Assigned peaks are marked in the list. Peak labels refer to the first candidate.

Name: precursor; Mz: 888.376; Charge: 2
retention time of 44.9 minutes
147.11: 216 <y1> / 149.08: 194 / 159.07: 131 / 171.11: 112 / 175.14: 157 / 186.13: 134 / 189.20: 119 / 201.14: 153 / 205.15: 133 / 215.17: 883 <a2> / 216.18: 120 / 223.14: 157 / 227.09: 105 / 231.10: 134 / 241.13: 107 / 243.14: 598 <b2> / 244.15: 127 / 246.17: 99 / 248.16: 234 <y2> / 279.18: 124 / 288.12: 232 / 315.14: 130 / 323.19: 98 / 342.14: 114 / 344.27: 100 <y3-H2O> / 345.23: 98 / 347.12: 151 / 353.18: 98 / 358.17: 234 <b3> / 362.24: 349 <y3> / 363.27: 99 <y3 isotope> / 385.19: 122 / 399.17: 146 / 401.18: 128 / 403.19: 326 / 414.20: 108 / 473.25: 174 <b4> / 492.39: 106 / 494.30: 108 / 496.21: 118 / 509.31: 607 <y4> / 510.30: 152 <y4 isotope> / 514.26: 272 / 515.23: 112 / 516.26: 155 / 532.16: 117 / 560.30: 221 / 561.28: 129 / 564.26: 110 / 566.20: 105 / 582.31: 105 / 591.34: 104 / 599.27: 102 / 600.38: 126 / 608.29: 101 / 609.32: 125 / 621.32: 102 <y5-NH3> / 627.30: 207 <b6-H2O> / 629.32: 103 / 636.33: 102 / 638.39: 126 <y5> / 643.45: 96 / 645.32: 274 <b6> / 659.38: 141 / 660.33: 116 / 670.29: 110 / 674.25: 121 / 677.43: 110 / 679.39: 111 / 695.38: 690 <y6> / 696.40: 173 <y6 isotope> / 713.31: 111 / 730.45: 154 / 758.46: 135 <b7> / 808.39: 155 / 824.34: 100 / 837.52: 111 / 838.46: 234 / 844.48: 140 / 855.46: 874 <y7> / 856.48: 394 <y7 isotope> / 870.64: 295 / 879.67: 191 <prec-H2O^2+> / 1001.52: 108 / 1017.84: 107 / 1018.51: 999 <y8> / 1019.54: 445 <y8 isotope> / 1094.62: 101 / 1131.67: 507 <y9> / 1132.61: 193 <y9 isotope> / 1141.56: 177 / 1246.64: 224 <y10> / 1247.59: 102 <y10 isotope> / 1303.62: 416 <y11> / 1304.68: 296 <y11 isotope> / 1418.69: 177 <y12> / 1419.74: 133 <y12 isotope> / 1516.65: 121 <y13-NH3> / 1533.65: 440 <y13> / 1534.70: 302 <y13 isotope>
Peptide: LEDDGDLYC(+57.02)GEFNTK
Confidence: secure, 99%
Modifications: carbamidomethylation on C9 | Calculated monoisotopic mass: 1774.7356 Da | Explained intensity: 56% | Bond coverage: 13 of 14 | Protein: Phosphatidylinositol-4-phosphate 5-kinase related (TB927.1.740, Q4GZE4) | Residues: 62-76 | Protein's organism: Trypanosoma brucei | Residues the ladder does not order: L1-E2

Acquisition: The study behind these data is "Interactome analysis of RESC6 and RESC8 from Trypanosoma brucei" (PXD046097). The sample was taken from Trypanosoma brucei. Conditions of this sample: strain: procyclic form 29-13; material: mitochondrial extract; extract: streptavidin pulldown of biotinylated proteins; genotype: RESC6-TurboID, RESC14 RNAi. Enzyme used for proteolysis: trypsin. Mass spectrometer: Orbitrap Fusion Lumos. Fragmentation method: HCD. Fragment masses are of low resolution, good to about 0.5 m/z.